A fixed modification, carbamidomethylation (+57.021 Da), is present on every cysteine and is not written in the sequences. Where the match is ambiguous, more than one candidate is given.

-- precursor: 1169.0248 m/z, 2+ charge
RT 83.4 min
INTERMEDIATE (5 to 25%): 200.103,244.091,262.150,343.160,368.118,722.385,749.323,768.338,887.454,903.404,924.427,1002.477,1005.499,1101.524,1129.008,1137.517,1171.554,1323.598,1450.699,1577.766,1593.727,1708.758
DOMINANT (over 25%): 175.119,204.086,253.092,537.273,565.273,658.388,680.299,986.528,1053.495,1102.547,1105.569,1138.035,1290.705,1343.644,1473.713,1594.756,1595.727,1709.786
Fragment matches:
ion	m/z
y1	175.119
y2	262.150
y6	722.385
b3	200.103
b6	565.273
b7	680.299
y6-CH4SO	658.388
y8-CH4SO	887.454
y9-CH4SO	986.528
y12-CH4SO	1343.644
b8-H2O	749.323
a6	537.273
Possible sequences:
1. AGALDHDSYNQDVNDSM[Oxidation]LISR 90%
Modifications: oxidation on M17 | Explained intensity: 41% | Bond coverage: 6 of 20 | Neutral mass: 2336.035 Da | Order not fixed by the main ion series: A1-A3, L4-H6, S8-D15, S16-I19

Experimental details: Species: Schistosoma mansoni. Recorded for this sample: material: male posterior third (back end); time: adult, 45 days after mouse infection; sex: male. Digestion of the proteins employed trypsin.